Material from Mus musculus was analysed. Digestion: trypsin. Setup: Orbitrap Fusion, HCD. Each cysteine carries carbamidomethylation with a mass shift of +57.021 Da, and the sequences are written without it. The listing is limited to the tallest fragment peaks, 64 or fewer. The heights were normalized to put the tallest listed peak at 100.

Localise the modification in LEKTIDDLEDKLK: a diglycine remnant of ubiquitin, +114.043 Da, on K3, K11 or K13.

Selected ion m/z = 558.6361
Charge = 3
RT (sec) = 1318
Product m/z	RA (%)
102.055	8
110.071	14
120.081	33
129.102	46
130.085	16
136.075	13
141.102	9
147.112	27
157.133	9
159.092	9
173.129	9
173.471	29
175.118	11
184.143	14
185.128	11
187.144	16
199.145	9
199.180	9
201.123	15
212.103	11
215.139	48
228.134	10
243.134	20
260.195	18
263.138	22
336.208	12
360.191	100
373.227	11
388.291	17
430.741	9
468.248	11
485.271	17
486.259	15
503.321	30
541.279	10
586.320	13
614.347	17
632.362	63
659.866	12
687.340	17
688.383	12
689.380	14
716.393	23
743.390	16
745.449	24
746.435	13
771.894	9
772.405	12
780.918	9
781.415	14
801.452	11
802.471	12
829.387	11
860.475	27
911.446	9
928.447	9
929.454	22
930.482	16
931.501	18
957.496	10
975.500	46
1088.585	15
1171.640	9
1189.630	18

Ion evidence (y4 at 503.321, y5 at 632.362 and y8 at 975.500) fits K3, not K11. Looking at y4 at 503.321, y5 at 632.362 and y8 at 975.500, the match is with K3, not with K13. Localized to K3: LEK[GG]TIDDLEDKLK.

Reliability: confident
What each peak is: {"y5": 632.362, "a2": 215.139, "y1-H2O": 129.102, "y8": 975.500, "y4": 503.321, "y7": 860.475, "y1": 147.112, "y6": 745.449, "y11++": 716.393, "b7": 929.454, "b2": 243.134, "y10": 1189.630, "y2": 260.195, "b3": 485.271, "y5-H2O": 614.347, "y3": 388.291, "y1-NH3": 130.085, "LEDK internal": 486.259, "y9": 1088.585, "y12++ iso1": 781.415, "b4": 586.320, "y12-NH3++": 772.405, "y6++": 373.227, "b3-NH3": 468.248, "y8-H2O": 957.496, "y7++": 430.741, "b7-H2O": 911.446, "y12++": 780.918, "y12-H2O++": 771.894, "y10-H2O": 1171.640, "E immonium": 102.055}